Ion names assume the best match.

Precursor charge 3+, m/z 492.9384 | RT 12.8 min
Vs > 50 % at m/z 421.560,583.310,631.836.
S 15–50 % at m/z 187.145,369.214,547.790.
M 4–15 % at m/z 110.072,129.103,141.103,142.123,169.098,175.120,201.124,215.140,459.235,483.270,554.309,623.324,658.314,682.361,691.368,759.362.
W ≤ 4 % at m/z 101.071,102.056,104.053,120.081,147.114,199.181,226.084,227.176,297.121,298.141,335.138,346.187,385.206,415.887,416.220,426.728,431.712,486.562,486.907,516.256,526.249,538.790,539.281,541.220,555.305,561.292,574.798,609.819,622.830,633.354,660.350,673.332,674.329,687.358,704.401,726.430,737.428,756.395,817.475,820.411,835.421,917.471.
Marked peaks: 175.120 y1+, 369.214 y6++, 426.728 y7++, 483.270 y8++, 547.790 y9++, 583.310 y10++, 631.836 y11++, 421.560 y11+++, 682.361 y12++, 215.140 b2+, 835.421 y7-NH3+, 538.790 y9-H2O++, 539.281 y9-NH3++, 574.798 y10-NH3++, 622.830 y11-H2O++, 623.324 y11-NH3++, 187.145 a2+, 141.103 internal PA-CO, 169.098 internal PA, 298.141 internal PAE, 102.056 imm. E, 110.072 imm. H
Best match: ITPAELDAHRTPR (confidence 0.99)
Modified residues: none
Intensity explained: 73%
Bonds covered: 8 of 12
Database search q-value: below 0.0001
Organism: Nitratidesulfovibrio vulgaris
Precursor neutral mass: 1475.793 Da

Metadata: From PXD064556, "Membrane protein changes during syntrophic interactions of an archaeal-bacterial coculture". Organisms in this study: Nitratidesulfovibrio vulgaris str. Hildenborough and Methanococcus maripaludis S2. Experimental condition: material: whole cells; medium: CCMA medium, anaerobic, 37 °C; time: stationary phase. Protease used: trypsin. Instrument = Orbitrap Exploris 480; fragmentation = HCD.